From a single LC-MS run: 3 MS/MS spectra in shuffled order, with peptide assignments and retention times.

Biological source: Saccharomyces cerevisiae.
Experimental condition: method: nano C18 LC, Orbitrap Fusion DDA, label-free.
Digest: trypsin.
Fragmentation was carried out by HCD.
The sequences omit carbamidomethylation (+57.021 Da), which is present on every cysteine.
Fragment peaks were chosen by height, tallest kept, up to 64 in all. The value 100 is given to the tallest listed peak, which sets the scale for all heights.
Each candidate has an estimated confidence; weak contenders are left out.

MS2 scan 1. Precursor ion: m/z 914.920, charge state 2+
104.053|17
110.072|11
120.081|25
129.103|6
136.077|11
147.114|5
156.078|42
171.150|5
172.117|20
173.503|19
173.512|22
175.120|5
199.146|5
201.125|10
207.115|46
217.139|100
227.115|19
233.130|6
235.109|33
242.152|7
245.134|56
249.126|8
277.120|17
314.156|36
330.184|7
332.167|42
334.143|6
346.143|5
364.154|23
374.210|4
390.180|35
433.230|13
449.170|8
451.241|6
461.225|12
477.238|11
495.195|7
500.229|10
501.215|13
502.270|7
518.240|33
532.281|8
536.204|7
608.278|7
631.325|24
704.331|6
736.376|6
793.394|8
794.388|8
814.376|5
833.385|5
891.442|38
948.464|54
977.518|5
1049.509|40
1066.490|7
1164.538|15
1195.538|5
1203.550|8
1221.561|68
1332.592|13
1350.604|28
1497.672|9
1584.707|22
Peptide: MLSFEGDTGPYLQYAH
Estimated confidence: 0.99
Matched peaks:
- a2, 217.14
- y11, 1221.56
- b2, 245.13
- y8, 948.46
- int(SF-CO), 207.12
- y1, 156.08
- b3, 332.17
- y9, 1049.51
- y7, 891.44
- b3-H2O, 314.16
- y3, 390.18
- int(SF), 235.11
- y4, 518.24
- y12, 1350.60
- imm(F), 120.08
- y5, 631.33
- int(SFE), 364.15
- y14, 1584.71
- y2, 227.12
- int(FE), 277.12
- imm(M), 104.05
- y10, 1164.54
- y12-H2O, 1332.59
- y4-NH3, 501.22
- b4-H2O, 461.23
- imm(Y), 136.08
- int(LSFE), 477.24
- imm(H), 110.07
- int(LS), 201.13
- y4-H2O, 500.23
- y13, 1497.67
- y6, 794.39
- int(FE-CO), 249.13
- y11-H2O, 1203.55
- int(FEGD), 449.17
- int(LQ), 242.15
- int(PYLQ), 502.27
- b5, 608.28
- int(FEG), 334.14
- int(PYLQYA), 736.38
- int(SFE-H2O), 346.14
- int(PYL), 374.21
Elution time: 23.8 minutes

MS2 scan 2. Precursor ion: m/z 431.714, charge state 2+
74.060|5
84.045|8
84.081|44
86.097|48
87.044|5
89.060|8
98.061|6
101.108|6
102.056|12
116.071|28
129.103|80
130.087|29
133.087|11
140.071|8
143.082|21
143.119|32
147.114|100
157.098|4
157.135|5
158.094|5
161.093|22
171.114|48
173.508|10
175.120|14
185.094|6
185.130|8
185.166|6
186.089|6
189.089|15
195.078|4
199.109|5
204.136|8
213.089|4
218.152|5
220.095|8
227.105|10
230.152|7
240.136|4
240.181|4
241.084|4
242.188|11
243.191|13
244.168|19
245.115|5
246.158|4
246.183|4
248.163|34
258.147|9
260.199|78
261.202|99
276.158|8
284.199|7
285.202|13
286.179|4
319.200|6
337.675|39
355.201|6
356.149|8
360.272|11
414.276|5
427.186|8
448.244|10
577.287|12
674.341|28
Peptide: STPEEATK
Estimated confidence: 0.99
Matched peaks:
- y1, 147.11
- y1-H2O, 129.10
- imm(K-NH3), 84.08
- y6(2+), 337.68
- y2, 248.16
- y1-NH3, 130.09
- y6, 674.34
- a2, 161.09
- b2, 189.09
- y5, 577.29
- imm(E), 102.06
- y4, 448.24
- a3, 258.15
- imm(E-H2O), 84.05
- int(PEE), 356.15
- int(PEEA), 427.19
- y2-H2O, 230.15
- imm(K), 101.11
- y3, 319.20
- imm(T), 74.06
Elution time: 6.7 minutes

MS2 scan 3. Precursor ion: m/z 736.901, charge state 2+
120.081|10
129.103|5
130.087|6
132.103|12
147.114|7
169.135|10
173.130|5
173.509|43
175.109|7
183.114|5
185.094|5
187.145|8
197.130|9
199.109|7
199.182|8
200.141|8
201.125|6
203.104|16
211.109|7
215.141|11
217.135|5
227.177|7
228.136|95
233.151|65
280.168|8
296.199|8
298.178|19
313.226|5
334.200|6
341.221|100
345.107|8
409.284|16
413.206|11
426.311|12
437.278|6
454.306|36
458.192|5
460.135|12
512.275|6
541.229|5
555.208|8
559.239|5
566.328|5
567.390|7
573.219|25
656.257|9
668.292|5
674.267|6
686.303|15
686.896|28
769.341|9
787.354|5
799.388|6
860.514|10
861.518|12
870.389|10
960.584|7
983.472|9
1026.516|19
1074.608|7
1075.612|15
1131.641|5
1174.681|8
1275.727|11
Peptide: LNLILDDGGDLTTL
Estimated confidence: 0.99
Matched peaks:
- b3, 341.22
- b2, 228.14
- y2, 233.15
- b4, 454.31
- b10, 1026.52
- int(TT), 203.10
- y1, 132.10
- a4, 426.31
- y2-H2O, 215.14
- int(DDGG), 345.11
- a2, 200.14
- int(LI-CO), 199.18
- b5, 567.39
- int(TT-CO), 175.11
- b2-NH3, 211.11
- int(LI), 227.18
- b4-NH3, 437.28
- y3, 334.20
- int(TT-H2O), 185.09
- a3, 313.23
Elution time: 29.5 minutes